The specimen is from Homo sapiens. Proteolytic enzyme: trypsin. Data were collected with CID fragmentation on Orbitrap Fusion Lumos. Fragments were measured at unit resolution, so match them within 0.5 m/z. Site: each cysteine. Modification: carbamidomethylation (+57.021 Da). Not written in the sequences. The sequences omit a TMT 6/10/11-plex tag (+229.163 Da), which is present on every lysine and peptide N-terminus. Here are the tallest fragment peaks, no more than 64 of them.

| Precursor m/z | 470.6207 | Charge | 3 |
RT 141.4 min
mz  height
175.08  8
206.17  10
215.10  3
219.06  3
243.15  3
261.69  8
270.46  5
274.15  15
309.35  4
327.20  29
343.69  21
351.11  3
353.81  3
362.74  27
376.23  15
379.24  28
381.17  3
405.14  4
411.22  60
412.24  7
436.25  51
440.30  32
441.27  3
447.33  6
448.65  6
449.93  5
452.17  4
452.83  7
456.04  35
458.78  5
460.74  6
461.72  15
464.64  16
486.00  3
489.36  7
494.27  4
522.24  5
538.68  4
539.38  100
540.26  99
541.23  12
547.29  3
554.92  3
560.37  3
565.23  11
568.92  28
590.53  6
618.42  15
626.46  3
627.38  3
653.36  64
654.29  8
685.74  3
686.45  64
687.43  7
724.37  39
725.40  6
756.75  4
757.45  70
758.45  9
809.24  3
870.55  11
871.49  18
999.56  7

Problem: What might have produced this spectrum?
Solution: {"PIVFALEHVR": "secure"}

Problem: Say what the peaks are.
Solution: b3 539.38, y4 540.26, b5 757.45, y5 653.36, b4 686.45, y3 411.22, y7++ or b6++ 436.25, y6 724.37, b2 440.30, b1 or y5++ 327.20, b8++ 568.92, b5++ 379.24, y6++ 362.74, b4++ 343.69, y7 871.49, p-H2O+++ 464.64, y2 274.15, b9++ 618.42, y4 isotope 541.23, b6 870.55, y3++ 206.17, b5 isotope 758.45, y5 isotope 654.29, y1 175.08, b4 isotope 687.43, b7 999.56, y6 isotope 725.40, y4-H2O 522.24, y8++ 486.00, b2 isotope 441.27